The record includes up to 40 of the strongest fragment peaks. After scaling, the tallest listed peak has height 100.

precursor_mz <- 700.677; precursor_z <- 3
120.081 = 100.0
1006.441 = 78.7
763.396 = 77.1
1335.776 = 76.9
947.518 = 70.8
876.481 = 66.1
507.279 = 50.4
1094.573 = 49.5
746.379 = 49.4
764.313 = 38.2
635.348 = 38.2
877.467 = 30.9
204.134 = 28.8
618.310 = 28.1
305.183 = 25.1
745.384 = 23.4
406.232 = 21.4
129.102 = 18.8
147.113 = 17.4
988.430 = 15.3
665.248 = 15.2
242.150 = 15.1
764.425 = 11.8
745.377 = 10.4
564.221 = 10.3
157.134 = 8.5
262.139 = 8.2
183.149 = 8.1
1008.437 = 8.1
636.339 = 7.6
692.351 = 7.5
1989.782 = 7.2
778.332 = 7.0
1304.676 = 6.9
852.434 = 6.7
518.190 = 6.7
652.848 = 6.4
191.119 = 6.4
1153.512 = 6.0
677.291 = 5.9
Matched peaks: F immonium (120.081), y1-H2O (129.102), y1 (147.113), y2 (204.134), int(IQ) (242.150), y3 (305.183), y4 (406.232), y5 (507.279), y6-NH3 (618.310), y7-H2O (745.384), y7-NH3 (746.379), y7 (763.396), b7 (764.313), y8 (876.481), y9 (947.518), b9-H2O (988.430), b9 (1006.441), y10 (1094.573), b10 (1153.512)
Peptide matches:
  VTTM(+15.99)DAELEFAIQQTTTGK, 99%
Modified residues: oxidation on M4
Elemental formula: C89H146N22O34S
Calculated monoisotopic mass: 2099.0093 Da
Explained intensity: 73%
Bond coverage: 10 of 18
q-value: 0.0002

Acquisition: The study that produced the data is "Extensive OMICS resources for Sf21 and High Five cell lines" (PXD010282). The study's record names Spodoptera frugiperda and Trichoplusia ni. Sample details: strain: High Five; material: cells; extract: tryptic peptides, high pH reversed-phase prefractionated; method: MaxQuant Andromeda peak list, HCD FTMS. Digestion enzyme: trypsin. Processing: isotope clusters collapsed and converted to charge 1; other peaks left as measured.